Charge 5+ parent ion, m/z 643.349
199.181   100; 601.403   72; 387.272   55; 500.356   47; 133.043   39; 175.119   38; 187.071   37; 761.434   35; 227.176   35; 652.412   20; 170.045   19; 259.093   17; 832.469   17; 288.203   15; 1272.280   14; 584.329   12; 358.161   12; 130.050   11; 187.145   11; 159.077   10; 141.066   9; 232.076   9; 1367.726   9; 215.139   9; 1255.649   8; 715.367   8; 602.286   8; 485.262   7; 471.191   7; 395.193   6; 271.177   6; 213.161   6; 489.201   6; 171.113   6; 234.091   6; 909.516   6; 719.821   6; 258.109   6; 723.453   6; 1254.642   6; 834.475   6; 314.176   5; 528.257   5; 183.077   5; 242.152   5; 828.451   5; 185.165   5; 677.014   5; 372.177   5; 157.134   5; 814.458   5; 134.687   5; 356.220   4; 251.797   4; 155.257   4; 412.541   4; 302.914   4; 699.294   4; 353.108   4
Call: LIEEVMIGEDKLIHFSGVALGEAC(+57.02)TIVLR (90%)
Modifications: carbamidomethylation on C24
Formula: C143H238N36O43S2
Calculated monoisotopic mass: 3211.6985 Da
Explained intensity: 76%
Backbone bonds with an ion: 13 of 28
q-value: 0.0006
Observed mass: 3211.709 Da
Annotated peaks: 175.119 [y1 +R], 288.203 [y2 +L], 387.272 [y3 +V], 500.356 [y4 +I], 601.403 [y5 +T], 761.434 [y6 +C(+57.02)], 832.469 [y7 +A], 227.176 [b2 +LI], 356.220 [b3 +E], 485.262 [b4 +E], 584.329 [b5 +V], 715.367 [b6 +M], 828.451 [b7 +I], 271.177 [y2-NH3], 814.458 [y7-H2O], 199.181 [a2], 159.077 [internal-GE-CO], 171.113 [internal-IG], 185.165 [internal-IV-CO], 187.071 [internal-GE], 187.145 [internal-TI-CO], 213.161 [internal-IV], 215.139 [internal-TI], 232.076 [internal-AC(+57.02)], 242.152 [internal-ALG], 258.109 [internal-GEA], 259.093 [internal-EE], 358.161 [internal-EEV], 372.177 [internal-IEE], 489.201 [internal-EEVM], 133.043 [imm. C(cam)]

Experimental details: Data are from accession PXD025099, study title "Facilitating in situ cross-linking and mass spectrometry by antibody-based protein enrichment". The sample material stems from Homo sapiens. Recorded for this sample: treatment: no cross-linker; extract: anti-CCT antibody immunoprecipitation. Peptides were generated by digestion with trypsin. The instrument in this experiment was Q Exactive HF; ions were fragmented by HCD.